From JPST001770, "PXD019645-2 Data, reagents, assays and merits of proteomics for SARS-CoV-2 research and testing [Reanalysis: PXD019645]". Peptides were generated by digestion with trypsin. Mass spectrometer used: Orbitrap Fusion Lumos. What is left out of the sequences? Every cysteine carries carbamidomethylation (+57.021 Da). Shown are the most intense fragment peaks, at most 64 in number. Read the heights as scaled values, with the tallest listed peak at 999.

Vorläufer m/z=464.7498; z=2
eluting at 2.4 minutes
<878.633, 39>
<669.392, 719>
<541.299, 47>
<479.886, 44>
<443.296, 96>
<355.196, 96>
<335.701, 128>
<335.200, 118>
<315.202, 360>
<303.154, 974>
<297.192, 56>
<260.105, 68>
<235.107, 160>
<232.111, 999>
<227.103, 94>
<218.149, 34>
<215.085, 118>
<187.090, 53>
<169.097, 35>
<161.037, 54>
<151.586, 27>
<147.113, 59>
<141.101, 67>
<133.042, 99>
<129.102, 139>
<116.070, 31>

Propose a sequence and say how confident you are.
{"CVPEKPAK": "99%"}

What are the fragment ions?
147.113,y_1+
218.149,y_2+
315.202,y_3+
443.296,y_4+
669.392,y_6+
335.200,y_6++
260.105,b_2+
129.102,y_1-H2O+
297.192,y_3-H2O+
133.042,a_1+
232.111,a_2+
141.101,int(PA-CO)
169.097,int(PA)
227.103,int(PE)
355.196,int(PEK)

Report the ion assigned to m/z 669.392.
m/z 669.392 is assigned as y_6+, that is, the last 6 residues (PEKPAK), charge 1+.

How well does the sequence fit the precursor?
The computed m/z is 464.7497; the error is therefore +0.3 ppm.